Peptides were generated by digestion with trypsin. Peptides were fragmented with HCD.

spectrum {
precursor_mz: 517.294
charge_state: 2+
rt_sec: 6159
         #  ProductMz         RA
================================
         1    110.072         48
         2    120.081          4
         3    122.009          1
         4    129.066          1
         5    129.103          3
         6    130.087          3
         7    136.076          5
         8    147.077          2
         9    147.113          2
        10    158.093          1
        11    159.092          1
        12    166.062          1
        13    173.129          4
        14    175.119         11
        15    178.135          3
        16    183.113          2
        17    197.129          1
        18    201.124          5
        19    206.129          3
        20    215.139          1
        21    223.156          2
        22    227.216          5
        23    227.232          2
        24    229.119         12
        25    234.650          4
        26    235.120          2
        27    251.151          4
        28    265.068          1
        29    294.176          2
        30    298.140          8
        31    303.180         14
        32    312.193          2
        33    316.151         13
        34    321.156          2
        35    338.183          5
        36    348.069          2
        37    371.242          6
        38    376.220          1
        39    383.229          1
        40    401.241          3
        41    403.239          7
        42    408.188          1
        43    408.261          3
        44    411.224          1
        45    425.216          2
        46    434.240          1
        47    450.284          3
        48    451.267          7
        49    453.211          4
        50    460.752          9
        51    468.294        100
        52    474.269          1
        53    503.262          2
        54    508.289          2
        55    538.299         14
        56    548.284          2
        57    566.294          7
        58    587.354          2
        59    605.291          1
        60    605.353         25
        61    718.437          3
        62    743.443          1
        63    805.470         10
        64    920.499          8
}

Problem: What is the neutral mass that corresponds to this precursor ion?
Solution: 1032.573 Da, found by subtracting 1.00728 from the m/z and multiplying the difference by 2.

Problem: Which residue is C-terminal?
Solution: R, arginine.

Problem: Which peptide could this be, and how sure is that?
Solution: LDSLHPPVR, probability 99%

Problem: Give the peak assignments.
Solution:
468.29 y4
110.07 imm. H
605.35 y5
303.18 y5++
538.30 a5
316.15 b3
229.12 b2
175.12 y1
805.47 y7
460.75 y8++
920.50 y8
298.14 b3-H2O
451.27 y4-NH3
403.24 y7++
566.29 b5
371.24 y3
201.12 a2
338.18 internal SLH
251.15 internal LH
453.21 internal DSLH
234.65 y4++
718.44 y6
450.28 y4-H2O
548.28 b5-H2O
235.12 internal HP
223.16 internal LH-CO
508.29 precursor-H2O++
197.13 internal PV
158.09 y1-NH3
411.22 b4-H2O

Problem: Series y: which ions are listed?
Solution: y1, y3, y4, y5, y6, y7 and y8.

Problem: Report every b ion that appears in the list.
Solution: b2, b3 and b5.

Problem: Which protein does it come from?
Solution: Elongation factor 1-alpha (eef1a1l3, Q7ZWA1), residues 257 to 265.

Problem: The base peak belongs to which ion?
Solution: The ion observed at m/z 468.294 is y4. It represents the last 4 residues (PPVR), charge 1+.